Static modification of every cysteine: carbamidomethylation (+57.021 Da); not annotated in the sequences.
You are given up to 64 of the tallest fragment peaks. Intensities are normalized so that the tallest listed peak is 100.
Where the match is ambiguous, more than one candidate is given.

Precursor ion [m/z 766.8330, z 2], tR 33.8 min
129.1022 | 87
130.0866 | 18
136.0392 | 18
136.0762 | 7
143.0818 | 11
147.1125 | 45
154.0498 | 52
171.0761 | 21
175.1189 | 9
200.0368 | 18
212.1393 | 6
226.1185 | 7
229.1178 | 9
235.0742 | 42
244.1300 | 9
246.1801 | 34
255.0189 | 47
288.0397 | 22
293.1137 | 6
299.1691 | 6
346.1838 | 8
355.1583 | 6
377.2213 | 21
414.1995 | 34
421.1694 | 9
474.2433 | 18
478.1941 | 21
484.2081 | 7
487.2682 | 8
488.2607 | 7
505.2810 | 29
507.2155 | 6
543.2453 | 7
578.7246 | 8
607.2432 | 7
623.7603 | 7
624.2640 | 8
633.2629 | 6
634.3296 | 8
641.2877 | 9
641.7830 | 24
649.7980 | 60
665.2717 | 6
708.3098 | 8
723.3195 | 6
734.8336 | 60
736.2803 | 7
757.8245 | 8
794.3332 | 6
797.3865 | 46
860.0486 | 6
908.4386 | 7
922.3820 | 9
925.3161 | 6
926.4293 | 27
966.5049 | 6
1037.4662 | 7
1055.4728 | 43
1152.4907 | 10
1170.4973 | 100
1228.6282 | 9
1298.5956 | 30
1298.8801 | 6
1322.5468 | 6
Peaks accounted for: [(147.1125, "y1"), (246.1801, "y2"), (377.2213, "y3"), (505.2810, "y4"), (634.3296, "y5"), (797.3865, "y6"), (926.4293, "y7"), (1055.4728, "y8"), (1170.4973, "y9"), (1298.5956, "y10"), (649.7980, "y10++"), (723.3195, "y11++"), (235.0742, "b2"), (478.1941, "b4"), (607.2432, "b5"), (736.2803, "b6"), (578.7246, "b9++"), (129.1022, "y1-H2O"), (130.0866, "y1-NH3"), (487.2682, "y4-H2O"), (488.2607, "y4-NH3"), (1037.4662, "y8-H2O"), (1152.4907, "y9-H2O"), (641.2877, "y10-NH3++"), (171.0761, "b2-CH4SO"), (299.1691, "b3-CH4SO"), (414.1995, "b4-CH4SO"), (734.8336, "p-CH4SO++"), (757.8245, "p-H2O++"), (244.1300, "KD internal"), (293.1137, "EY internal"), (421.1694, "YEQ internal"), (136.0762, "immonium Y")]
Peptide: SM(+15.99)KDEEYEQMVK (99%)
Modifications: oxidation on M2
Molecular formula: C63H101N15O25S2
Calculated monoisotopic mass: 1531.6534 Da
Error: -1.3 ppm
Explained intensity: 69%
Bonds covered: 11 of 11
From protein: NF-kappa-B inhibitor alpha (NFKBIA, P25963)
Position in protein: 36-47

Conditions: The origin of the sample is Homo sapiens. Ion dissociation was performed by HCD.